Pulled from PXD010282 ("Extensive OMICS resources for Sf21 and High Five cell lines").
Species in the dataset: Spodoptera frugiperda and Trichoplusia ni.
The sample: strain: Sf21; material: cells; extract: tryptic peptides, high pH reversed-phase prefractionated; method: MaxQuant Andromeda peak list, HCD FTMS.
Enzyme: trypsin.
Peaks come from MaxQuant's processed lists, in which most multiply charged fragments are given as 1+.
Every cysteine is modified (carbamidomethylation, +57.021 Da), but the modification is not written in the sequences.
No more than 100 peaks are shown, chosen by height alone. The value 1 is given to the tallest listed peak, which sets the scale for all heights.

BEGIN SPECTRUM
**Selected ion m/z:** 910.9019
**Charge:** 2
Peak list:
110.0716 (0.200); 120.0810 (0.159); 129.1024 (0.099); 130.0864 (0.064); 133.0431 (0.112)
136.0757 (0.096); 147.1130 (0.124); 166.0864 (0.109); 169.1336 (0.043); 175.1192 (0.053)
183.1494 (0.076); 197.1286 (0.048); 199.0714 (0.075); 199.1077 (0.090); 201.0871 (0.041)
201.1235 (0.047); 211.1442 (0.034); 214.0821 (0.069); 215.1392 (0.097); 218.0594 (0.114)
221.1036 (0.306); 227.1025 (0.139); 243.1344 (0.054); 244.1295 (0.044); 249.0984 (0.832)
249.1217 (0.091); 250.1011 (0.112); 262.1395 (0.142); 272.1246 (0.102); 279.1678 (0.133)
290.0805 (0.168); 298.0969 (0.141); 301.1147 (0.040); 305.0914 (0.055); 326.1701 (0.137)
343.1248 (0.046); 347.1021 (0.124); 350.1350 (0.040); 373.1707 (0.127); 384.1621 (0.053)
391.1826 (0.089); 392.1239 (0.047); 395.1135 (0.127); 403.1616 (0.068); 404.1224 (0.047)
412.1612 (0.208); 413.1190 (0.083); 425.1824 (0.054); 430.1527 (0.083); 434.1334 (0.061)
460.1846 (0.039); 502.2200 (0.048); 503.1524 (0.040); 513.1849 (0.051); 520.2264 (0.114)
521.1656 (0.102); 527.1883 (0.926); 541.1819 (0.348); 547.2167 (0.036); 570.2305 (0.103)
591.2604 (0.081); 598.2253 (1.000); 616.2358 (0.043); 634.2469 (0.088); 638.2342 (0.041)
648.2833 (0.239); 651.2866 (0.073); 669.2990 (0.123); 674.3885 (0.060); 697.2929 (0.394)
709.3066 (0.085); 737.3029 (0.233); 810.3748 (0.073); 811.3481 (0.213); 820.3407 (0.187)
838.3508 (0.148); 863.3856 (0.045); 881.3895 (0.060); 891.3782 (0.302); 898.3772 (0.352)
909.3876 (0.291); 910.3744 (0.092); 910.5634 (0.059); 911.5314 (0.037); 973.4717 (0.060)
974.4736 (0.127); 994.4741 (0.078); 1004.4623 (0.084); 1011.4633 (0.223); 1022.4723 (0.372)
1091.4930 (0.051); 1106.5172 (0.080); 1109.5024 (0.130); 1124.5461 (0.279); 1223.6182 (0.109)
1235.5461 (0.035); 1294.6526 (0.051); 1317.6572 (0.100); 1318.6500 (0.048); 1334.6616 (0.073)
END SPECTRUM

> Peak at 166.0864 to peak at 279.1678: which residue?
The gap comes to 113.0814. The residue that fits is leucine or isoleucine (L/I), residue mass 113.0841.

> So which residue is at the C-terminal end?
Phenylalanine (F).

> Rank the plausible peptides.
  HCDQPVTAISSGCELF, probability 99%

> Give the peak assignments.
b9	1022.4723
b4	541.1819
b8-H2O	891.3782
b6	737.3029
immonium H	110.0716
b7-H2O	820.3407
immonium F	120.0810
b7	838.3508
b2	298.0969
y2	279.1678
b10	1109.5024
b3-H2O	395.1135
internal-GCE	347.1021
immonium C(cam)	133.0431
y1	166.0864
a6	709.3066
b9-H2O	1004.4623
b3	413.1190
a9	994.4741
internal-CEL	403.1616
internal-SGCE	434.1334
internal-SGC	305.0914
a4	513.1849
b10-H2O	1091.4930
internal-SSGC	392.1239
internal-CDQ	404.1224
b5	638.2342
internal-GCEL	460.1846
b12-H2O	1235.5461

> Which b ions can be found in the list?
b2, b3, b4, b5, b6, b7, b9 and b10.

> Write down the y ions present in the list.
y1 and y2.